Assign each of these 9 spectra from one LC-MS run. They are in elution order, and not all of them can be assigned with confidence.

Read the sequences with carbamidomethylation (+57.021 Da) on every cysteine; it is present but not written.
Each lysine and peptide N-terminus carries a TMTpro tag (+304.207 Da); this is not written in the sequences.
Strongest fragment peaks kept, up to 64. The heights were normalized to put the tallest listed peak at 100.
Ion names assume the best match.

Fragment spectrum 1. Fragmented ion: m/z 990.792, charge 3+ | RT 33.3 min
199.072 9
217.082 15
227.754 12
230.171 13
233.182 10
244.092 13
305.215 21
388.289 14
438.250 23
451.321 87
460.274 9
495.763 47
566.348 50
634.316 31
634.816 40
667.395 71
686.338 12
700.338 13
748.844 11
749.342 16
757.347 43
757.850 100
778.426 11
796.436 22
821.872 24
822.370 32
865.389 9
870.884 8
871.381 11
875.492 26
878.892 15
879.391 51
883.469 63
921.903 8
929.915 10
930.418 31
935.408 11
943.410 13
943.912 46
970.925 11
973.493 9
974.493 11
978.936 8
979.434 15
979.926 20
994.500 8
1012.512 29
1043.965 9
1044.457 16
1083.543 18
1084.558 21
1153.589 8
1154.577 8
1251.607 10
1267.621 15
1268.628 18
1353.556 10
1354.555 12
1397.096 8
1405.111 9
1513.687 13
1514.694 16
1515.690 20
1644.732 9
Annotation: 199.072 int. ES-H2O | 217.082 int. ES | 244.092 int. EN | 305.215 tag ion | 438.250 b5++ | 451.321 y1 | 495.763 b6++ | 566.348 y2 | 634.316 b8++ | 634.816 b8++ iso1 | 667.395 y3 | 748.844 b10-NH3++ | 749.342 b10-NH3++ iso1 | 757.347 b10++ | 757.850 b10++ iso1 | 778.426 y4-H2O | 796.436 y4 | 821.872 b11++ | 822.370 b11++ iso1 | 875.492 b5 | 878.892 b12++ | 879.391 b12++ iso1 | 883.469 y5 | 943.410 b13++ | 943.912 b13++ iso1 | 973.493 b6-NH3 | 974.493 b6-NH3 iso1 | 978.936 b14++ | 979.434 b14++ iso1 | 994.500 y6-H2O | 1012.512 y6 | 1083.543 y7 | 1153.589 b7 | 1267.621 b8 | 1268.628 b8 iso1 | 1513.687 b10 | 1514.694 b10 iso1 | 1515.690 b10 iso2
Candidate sequences:
- LRGEDDYNMDENEAESETDK with an M+2 precursor (0.98)
Chemical formula: C109[13C]14H192N28[15N]4O50S
Bond coverage: 14 of 19
Protein match: Golgi membrane protein 1 (GOLM1, Q8NBJ4)
Position in protein: 345-364
Order taken from the database: L1-D5, M9-D10

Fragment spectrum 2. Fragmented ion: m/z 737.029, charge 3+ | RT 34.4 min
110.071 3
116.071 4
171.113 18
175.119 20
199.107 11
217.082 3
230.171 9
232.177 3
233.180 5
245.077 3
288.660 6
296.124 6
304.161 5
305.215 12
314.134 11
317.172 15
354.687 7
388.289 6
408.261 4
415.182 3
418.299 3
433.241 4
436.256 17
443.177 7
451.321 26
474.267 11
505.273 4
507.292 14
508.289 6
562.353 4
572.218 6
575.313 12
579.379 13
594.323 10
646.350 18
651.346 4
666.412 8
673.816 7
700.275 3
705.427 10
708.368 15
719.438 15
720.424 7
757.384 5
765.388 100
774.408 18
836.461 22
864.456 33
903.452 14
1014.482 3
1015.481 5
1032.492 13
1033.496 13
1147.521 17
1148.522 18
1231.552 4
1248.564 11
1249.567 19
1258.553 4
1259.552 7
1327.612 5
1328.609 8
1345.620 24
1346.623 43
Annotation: 171.113 int. GL | 175.119 y1 | 199.107 int. PT | 217.082 int. TD | 245.077 int. DE | 296.124 int. PTD-H2O | 304.161 y2 | 305.215 tag ion | 314.134 int. PTD | 408.261 a1 | 436.256 b1 | 443.177 int. PTDE | 474.267 y4 | 507.292 b2 | 572.218 int. PTDEE | 575.313 y5 | 594.323 b3 | 646.350 y6 | 651.346 b4 | 700.275 int. PTDEEQ | 708.368 b5 | 757.384 y7-NH3 | 765.388 b6 | 774.408 y7 | 836.461 a7 | 864.456 b7 | 903.452 y8 | 1014.482 y9-H2O | 1032.492 y9 | 1033.496 y9 iso1 | 1147.521 y10 | 1148.522 y10 iso1 | 1231.552 y11-NH3 | 1248.564 y11 | 1327.612 y12-H2O | 1328.609 y12-H2O iso1 | 1345.620 y12
Candidate sequences:
- MASGGGVPTDEEQATGLER (0.99)
Chemical formula: C84[13C]7H150N24[15N]2O35S
Bond coverage: 17 of 18
Protein match: Cytochrome c oxidase subunit 5B, mitochondrial (COX5B, P10606)
Position in protein: 31-49
Cleavage: one end was not made by the enzyme
Order taken from the database: G16-L17

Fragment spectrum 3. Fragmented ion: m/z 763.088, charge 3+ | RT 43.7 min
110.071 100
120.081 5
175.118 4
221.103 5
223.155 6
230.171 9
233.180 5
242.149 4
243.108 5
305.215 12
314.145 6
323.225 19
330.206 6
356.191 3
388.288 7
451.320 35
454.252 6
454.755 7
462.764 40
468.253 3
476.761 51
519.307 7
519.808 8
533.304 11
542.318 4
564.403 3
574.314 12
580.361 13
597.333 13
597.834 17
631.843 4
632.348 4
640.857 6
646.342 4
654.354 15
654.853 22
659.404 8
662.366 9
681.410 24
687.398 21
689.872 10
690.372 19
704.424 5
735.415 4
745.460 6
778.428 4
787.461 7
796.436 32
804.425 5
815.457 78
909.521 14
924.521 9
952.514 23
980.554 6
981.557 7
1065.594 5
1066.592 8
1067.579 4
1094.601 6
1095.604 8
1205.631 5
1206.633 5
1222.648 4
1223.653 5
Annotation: 110.071 Imm-H | 242.149 int. IQ | 243.108 int. QN | 305.215 tag ion | 314.145 int. QNA | 356.191 int. IQN | 451.320 y1 | 468.253 b6-NH3++ | 476.761 b6++ | 533.304 b7++ | 574.314 b3 | 580.361 y2 | 597.333 b8++ | 597.834 b8++ iso1 | 654.354 b9++ | 654.853 b9++ iso1 | 659.404 a4 | 681.410 y3 | 687.398 b4 | 689.872 b10++ | 778.428 y4-H2O | 787.461 a5 | 796.436 y4 | 815.457 b5 | 909.521 y5 | 924.521 a6 | 952.514 b6 | 980.554 y6 | 981.557 y6 iso1 | 1065.594 b7 | 1094.601 y7 | 1095.604 y7 iso1 | 1205.631 y8-NH3 | 1206.633 y8-NH3 iso1 | 1222.648 y8 | 1223.653 y8 iso1
Candidate sequences:
- Q[-17.0265]ASIQHIQNAIDTEK (0.55)
- QASIQ[-17.0265]HIQNAIDTEK (0.15)

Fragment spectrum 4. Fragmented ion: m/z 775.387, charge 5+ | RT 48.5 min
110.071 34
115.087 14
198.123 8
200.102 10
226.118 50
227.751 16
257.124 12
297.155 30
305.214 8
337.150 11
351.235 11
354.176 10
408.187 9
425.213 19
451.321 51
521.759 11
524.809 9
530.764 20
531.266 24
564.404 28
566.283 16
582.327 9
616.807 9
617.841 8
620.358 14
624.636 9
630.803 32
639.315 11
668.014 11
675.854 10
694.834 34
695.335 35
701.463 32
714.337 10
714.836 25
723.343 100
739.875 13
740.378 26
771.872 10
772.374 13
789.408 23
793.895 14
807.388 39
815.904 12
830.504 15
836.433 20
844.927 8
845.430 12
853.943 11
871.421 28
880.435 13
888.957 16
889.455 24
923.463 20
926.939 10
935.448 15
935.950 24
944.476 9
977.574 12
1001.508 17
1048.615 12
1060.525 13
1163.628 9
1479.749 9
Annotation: 110.071 Imm-H | 198.123 int. QP-CO | 200.102 int. AQ | 226.118 int. QP | 257.124 int. QQ | 297.155 int. PAQ | 305.214 tag ion | 351.235 y3++ | 354.176 int. QQP | 425.213 int. PAQQ | 451.321 y1 | 521.759 b7-H2O++ | 524.809 y6++ | 530.764 b7++ | 531.266 b7++ iso1 | 564.404 y2 | 566.283 b8++ | 582.327 y7++ | 617.841 y8++ | 620.358 b3 | 630.803 b9++ | 668.014 y15+++ | 694.834 b10++ | 695.335 b10++ iso1 | 701.463 y3 | 714.337 b11-H2O++ | 714.836 b11-NH3++ | 723.343 b11++ | 739.875 y10++ | 740.378 y10++ iso1 | 771.872 b12++ | 772.374 b12++ iso1 | 789.408 y11++ | 807.388 b13++ | 830.504 y4 | 836.433 b5 | 844.927 y12-NH3++ | 845.430 y12-NH3++ iso1 | 871.421 b14++ | 888.957 y13++ | 889.455 y13++ iso1 | 923.463 b6 | 926.939 b15-NH3++ | 935.448 b15++ | 935.950 b15++ iso1 | 944.476 y14-NH3++ | 977.574 y5 | 1001.508 y15++ | 1048.615 y6 | 1060.525 b7 | 1163.628 y7
Candidate sequences:
- TVDTDSHAEQGPAQQPQAQVEDADAFEHIK with an M+2 precursor (0.98)
Chemical formula: C153[13C]14H258N42[15N]4O59
Bond coverage: 23 of 29
Protein match: Midasin (MDN1, Q9NU22)
Position in protein: 5123-5152
Order taken from the database: T1-D3, T4-D5, P16-Q17, A18-Q19, E21-D22

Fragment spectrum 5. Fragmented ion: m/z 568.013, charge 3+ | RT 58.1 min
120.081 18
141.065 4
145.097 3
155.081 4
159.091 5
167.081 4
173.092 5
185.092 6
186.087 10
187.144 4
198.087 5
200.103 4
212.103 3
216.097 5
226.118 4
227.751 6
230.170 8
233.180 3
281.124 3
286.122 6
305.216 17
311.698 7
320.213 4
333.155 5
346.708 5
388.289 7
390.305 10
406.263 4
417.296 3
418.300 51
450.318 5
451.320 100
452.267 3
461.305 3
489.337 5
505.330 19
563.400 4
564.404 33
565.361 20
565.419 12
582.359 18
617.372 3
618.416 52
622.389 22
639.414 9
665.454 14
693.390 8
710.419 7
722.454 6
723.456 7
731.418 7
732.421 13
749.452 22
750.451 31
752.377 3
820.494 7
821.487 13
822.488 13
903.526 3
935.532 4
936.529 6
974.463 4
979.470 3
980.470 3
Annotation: 120.081 Imm-F | 186.087 int. GQ | 198.087 int. NT-H2O | 200.103 int. QA | 216.097 int. NT | 305.216 tag ion | 333.155 int. FGQ | 390.305 a1 | 418.300 b1 | 451.320 y1 | 564.404 y2 | 565.361 b2 | 622.389 b3 | 665.454 y3 | 722.454 a4 | 723.456 a4 iso1 | 750.451 b4 | 821.487 b5 | 822.488 b5 iso1 | 935.532 b6 | 936.529 b6 iso1
Candidate sequences:
- IFGQANTTLK with an M+1 precursor (0.99)
Chemical formula: C65[13C]14H131N15[15N]4O21
Bond coverage: 9 of 9
Protein match: Long-chain-fatty-acid--CoA ligase 1 (ACSL1, P33121)
Position in protein: 377-386
Order taken from the database: none

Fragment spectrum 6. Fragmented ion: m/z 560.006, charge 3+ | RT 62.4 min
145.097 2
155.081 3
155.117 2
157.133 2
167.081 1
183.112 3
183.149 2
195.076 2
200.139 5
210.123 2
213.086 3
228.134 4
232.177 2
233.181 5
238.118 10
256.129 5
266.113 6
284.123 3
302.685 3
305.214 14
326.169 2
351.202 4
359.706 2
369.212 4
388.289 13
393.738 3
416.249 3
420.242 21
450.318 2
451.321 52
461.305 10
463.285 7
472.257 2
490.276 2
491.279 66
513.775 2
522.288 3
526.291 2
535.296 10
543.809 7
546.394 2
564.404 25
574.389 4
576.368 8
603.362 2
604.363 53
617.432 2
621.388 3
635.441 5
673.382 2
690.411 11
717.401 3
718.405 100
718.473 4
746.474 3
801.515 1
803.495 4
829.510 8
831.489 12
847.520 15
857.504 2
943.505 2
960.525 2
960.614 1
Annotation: 155.081 int. T[-18.0106]A | 195.076 int. ET[-18.0106]-H2O | 200.139 int. LN-CO | 213.086 int. ET[-18.0106] | 228.134 int. LN | 266.113 int. ET[-18.0106]A-H2O | 284.123 int. ET[-18.0106]A | 305.214 tag ion | 326.169 int. IET[-18.0106] | 420.242 b1 | 451.321 y1 | 463.285 a2 | 491.279 b2 | 546.394 y2-H2O | 564.404 y2 | 576.368 a3 | 604.363 b3 | 617.432 y3-H2O | 635.441 y3 | 690.411 a4 | 718.405 b4 | 718.473 y4 | 803.495 a5 | 829.510 y5-H2O | 831.489 b5 | 847.520 y5 | 943.505 b6-NH3 | 960.525 b6
Candidate sequences:
- DALNIET[-18.0106]AIK (0.90)
Chemical formula: C63[13C]14H130N14[15N]4O22
Bond coverage: 9 of 9
Order taken from the database: none

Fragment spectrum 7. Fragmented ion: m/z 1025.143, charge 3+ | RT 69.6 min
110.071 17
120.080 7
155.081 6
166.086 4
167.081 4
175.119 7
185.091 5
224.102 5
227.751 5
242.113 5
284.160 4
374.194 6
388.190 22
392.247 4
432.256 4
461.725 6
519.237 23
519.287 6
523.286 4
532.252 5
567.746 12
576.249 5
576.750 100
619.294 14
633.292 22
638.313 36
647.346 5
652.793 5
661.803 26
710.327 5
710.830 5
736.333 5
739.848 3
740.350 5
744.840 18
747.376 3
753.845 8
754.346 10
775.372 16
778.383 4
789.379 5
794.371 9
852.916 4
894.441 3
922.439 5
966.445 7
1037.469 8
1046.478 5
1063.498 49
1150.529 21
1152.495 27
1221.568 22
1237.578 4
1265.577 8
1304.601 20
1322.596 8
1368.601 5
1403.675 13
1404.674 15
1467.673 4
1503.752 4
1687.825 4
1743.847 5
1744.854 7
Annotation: 110.071 Imm-H | 120.080 Imm-F | 155.081 int. GP | 167.081 int. PS-H2O | 175.119 y1 | 185.091 int. PS | 224.102 int. GPS-H2O | 242.113 int. GPS | 284.160 int. PSV | 388.190 b4++ | 392.247 b1 | 432.256 y4 | 461.725 b5++ | 519.237 b6++ | 519.287 y5 | 523.286 b2 | 532.252 y10++ | 567.746 b7-H2O++ | 576.750 b7++ | 633.292 b8++ | 638.313 b3 | 647.346 y6 | 652.793 b9-H2O++ | 661.803 b9++ | 710.327 b10++ | 710.830 b10++ iso1 | 744.840 b11-H2O++ | 747.376 a4 | 753.845 b11++ | 754.346 b11++ iso1 | 775.372 b4 | 778.383 y7 | 794.371 b12-H2O++ | 852.916 b13++ | 894.441 a5 | 922.439 b5 | 966.445 y9 | 1037.469 b6 | 1046.478 y10-NH3 | 1063.498 y10 | 1150.529 y11 | 1152.495 b7 | 1221.568 y12 | 1237.578 a8 | 1265.577 b8 | 1304.601 y13-CH4SO | 1322.596 b9 | 1368.601 y13 | 1403.675 y14-CH4SO | 1404.674 y14-CH4SO iso1 | 1467.673 y14 | 1743.847 y18-CH4SO | 1744.854 y18-CH4SO iso1
Candidate sequences:
- SMDHFDDIGPSVVM[+15.9949]ASPGMMQSGLSR with an M+1 precursor (0.99)
Chemical formula: C122[13C]7H207N33[15N]2O43S4
Bond coverage: 22 of 25
Protein match: Cleavage and polyadenylation specificity factor subunit 3 (CPSF3, Q9UKF6)
Position in protein: 313-338
Order taken from the database: G18-M19, G23-S25

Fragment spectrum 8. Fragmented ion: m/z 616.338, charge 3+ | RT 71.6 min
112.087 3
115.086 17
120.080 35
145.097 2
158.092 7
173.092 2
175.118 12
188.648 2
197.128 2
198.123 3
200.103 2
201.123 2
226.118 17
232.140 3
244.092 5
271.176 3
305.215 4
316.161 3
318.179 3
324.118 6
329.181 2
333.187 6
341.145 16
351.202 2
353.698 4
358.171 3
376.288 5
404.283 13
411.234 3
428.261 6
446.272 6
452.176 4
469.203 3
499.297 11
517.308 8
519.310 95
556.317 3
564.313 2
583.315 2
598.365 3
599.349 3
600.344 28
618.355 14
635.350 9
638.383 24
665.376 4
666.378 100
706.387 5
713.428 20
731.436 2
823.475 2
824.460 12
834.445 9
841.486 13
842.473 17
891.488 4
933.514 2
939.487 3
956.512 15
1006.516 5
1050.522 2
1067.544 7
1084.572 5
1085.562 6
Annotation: -
Candidate sequences: no reliable match

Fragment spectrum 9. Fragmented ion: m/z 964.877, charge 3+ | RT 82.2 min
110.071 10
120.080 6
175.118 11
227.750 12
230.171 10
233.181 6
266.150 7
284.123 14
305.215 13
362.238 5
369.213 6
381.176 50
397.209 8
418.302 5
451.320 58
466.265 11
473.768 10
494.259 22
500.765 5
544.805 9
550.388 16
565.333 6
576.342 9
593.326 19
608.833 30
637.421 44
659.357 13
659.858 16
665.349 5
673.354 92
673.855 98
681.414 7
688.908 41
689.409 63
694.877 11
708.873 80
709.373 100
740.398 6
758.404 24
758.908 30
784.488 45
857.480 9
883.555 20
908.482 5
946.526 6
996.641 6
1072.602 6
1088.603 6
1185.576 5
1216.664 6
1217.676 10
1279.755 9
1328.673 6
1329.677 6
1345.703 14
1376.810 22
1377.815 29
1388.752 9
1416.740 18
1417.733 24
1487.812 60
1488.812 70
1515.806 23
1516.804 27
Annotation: 120.080 Imm-F | 266.150 int. PPA | 284.123 int. PAD | 305.215 tag ion | 381.176 int. PPAD | 397.209 int. EAVP | 451.320 y1 | 473.768 b5++ | 494.259 int. PPADI | 544.805 b7++ | 550.388 y2 | 576.342 b2 | 593.326 int. PPADIV | 608.833 b8++ | 637.421 y3 | 673.354 b9++ | 673.855 b9++ iso1 | 688.908 y10++ | 689.409 y10++ iso1 | 708.873 b10++ | 709.373 b10++ iso1 | 758.404 b11++ | 758.908 b11++ iso1 | 784.488 y4 | 883.555 y5 | 946.526 b5 | 996.641 y6 | 1088.603 b7 | 1216.664 b8 | 1217.676 b8 iso1 | 1279.755 y9 | 1328.673 b9-NH3 | 1329.677 b9-NH3 iso1 | 1345.703 b9 | 1376.810 y10 | 1377.815 y10 iso1 | 1388.752 a10 | 1416.740 b10 | 1417.733 b10 iso1 | 1487.812 a11 | 1488.812 a11 iso1 | 1515.806 b11 | 1516.804 b11 iso1
Candidate sequences:
- RDQLEAAQEAVPPADIVFSVK with an M+1 precursor (0.99)
Chemical formula: C117[13C]14H213N29[15N]4O39
Bond coverage: 14 of 20
Protein match: Chondroitin sulfate proteoglycan 4 (CSPG4, Q6UVK1)
Position in protein: 1259-1279
Order taken from the database: R1-D2, Q3-E5, P13-D15

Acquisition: Organism(s): Homo sapiens. Experimental condition: material: cells. Proteolysis was carried out with trypsin. Frag. method: HCD.